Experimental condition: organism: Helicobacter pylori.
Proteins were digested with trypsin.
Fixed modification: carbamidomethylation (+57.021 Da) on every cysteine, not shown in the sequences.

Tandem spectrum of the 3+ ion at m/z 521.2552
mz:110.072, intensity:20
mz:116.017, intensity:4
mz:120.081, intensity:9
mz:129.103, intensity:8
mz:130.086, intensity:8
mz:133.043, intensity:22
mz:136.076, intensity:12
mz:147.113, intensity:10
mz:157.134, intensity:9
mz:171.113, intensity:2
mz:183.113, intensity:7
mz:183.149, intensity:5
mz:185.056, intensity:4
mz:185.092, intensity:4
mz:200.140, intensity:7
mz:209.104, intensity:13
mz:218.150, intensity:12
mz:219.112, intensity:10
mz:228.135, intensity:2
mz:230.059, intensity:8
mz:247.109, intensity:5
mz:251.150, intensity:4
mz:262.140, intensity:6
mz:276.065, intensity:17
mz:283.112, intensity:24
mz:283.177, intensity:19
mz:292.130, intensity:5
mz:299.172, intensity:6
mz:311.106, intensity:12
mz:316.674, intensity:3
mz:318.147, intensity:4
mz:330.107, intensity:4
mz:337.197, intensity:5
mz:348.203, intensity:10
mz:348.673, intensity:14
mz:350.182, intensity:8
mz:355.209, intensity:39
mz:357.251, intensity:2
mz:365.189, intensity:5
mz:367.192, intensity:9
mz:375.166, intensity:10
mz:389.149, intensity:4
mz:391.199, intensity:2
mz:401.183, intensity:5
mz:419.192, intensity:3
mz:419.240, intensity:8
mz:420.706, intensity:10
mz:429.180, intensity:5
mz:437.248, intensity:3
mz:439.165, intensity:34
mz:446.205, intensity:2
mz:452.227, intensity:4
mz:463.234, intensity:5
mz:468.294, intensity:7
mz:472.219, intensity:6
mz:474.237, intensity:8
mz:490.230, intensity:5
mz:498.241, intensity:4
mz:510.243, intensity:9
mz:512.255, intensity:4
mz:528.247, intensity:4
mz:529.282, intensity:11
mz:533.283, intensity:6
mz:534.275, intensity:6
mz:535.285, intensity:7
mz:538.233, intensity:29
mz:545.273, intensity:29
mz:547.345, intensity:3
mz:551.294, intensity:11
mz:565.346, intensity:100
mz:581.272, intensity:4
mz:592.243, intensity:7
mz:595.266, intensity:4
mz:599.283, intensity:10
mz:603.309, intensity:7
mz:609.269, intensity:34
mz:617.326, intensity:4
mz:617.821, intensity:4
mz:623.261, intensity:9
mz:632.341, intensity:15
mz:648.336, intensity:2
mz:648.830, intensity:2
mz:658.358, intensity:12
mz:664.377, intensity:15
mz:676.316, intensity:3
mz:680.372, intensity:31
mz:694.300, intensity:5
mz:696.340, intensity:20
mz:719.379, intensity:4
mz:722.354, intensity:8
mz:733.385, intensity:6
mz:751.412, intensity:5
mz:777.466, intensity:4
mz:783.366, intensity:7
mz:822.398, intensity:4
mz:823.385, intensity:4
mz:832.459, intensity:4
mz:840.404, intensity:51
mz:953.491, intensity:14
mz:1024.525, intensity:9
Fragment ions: 147.11 is y1+, 218.15 is y2+, 355.21 is y3+, 468.29 is y4+, 565.35 is y5+, 283.18 is y5++, 680.37 is y6+, 840.40 is y7+, 420.71 is y7++, 953.49 is y8+, 1024.53 is y9+, 311.11 is b2+, 439.17 is b3+, 538.23 is b4+, 609.27 is b5+, 722.35 is b6+, 129.10 is y1-H2O+, 130.09 is y1-NH3+, 200.14 is y2-H2O+, 337.20 is y3-H2O+, 822.40 is y7-H2O+, 823.39 is y7-NH3+, 617.33 is y11-H2O++, 617.82 is y11-NH3++, 247.11 is b2-CH4SO+, 375.17 is b3-CH4SO+, 474.24 is b4-CH4SO+, 545.27 is b5-CH4SO+, 592.24 is b5-NH3+, 658.36 is b6-CH4SO+, 283.11 is a2+, 581.27 is a5+, 171.11 is internal VA, 209.10 is internal HA, 251.15 is internal IH, 276.07 is internal CD, 292.13 is internal YQ, 299.17 is internal QVA, 348.20 is internal PIH, 389.15 is internal ICD, 391.20 is internal YQV, 419.24 is internal PIHA, 463.23 is internal DPIH, 110.07 is H immonium, 133.04 is C(cam) immonium, 136.08 is Y immonium
Candidates:
* M(ox)YQVAICDPIHAK: 0.99
PTMs: oxidation on M1
Chemical formula: C68H108N18O20S2
Precursor mass error: +0.6 ppm
Intensity explained: 67%
Bond coverage: 11 of 12
Order not shown by the fragments: M1-Y2
Further peaks fit a co-eluting peptide: INHSVLLSPSFM(ox)AK (3+), giving 228.14 is b2+, 452.23 is b4+, 512.26 is y4+, 551.29 is b5+, 599.28 is y5+, 664.38 is b6+, 696.34 is y6+, 777.47 is b7+, 783.37 is y7+